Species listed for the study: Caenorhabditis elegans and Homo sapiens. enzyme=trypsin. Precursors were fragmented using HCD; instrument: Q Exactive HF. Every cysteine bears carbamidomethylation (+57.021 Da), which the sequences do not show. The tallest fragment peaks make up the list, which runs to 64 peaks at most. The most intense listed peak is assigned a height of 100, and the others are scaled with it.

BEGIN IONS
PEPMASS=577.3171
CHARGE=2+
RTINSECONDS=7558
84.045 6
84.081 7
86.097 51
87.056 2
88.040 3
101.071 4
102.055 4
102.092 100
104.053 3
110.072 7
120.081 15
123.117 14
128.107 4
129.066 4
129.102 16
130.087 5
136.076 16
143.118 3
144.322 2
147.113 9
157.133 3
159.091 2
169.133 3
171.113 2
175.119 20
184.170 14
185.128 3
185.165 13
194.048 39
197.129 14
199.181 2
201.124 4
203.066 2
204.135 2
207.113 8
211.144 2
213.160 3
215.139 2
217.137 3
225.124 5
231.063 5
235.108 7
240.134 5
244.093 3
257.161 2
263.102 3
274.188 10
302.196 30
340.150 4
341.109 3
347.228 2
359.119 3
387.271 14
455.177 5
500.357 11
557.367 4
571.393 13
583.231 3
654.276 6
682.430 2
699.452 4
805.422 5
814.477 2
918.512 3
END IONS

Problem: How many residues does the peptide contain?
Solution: It has 10 residues.

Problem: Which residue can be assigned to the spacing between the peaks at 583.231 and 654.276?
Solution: They sit 71.045 apart, and that matches alanine (A) (residue mass 71.037).

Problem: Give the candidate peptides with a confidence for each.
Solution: [Gln->pyro-Glu]-QIDDQALLVR
Estimated confidence: 99%

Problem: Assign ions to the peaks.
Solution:
mz,ion
175.119,y1
274.188,y2
387.271,y3
500.357,y4
571.393,y5
699.452,y6
814.477,y7
225.124,b2
340.150,b3
455.177,b4
583.231,b5
654.276,b6
257.161,y2-NH3
682.430,y6-NH3
207.113,b2-H2O
84.045,a1
197.129,a2
359.119,internal DDQ
86.097,L/I immonium
88.040,D immonium
101.071,Q immonium

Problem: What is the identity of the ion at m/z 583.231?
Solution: The peak at m/z 583.231 is the ion b5, which here means the first 5 residues (QIDDQ), charge 1+.

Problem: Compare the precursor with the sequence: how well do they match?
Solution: Using the theoretical m/z of 577.3142, one obtains an error of +5.0 ppm.

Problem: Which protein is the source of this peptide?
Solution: glutamate--tRNA ligase (ears-1, Q23315, Caenorhabditis elegans), residues 1020 to 1029.

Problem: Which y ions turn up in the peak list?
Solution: y1, y2, y3, y4, y5, y6 and y7.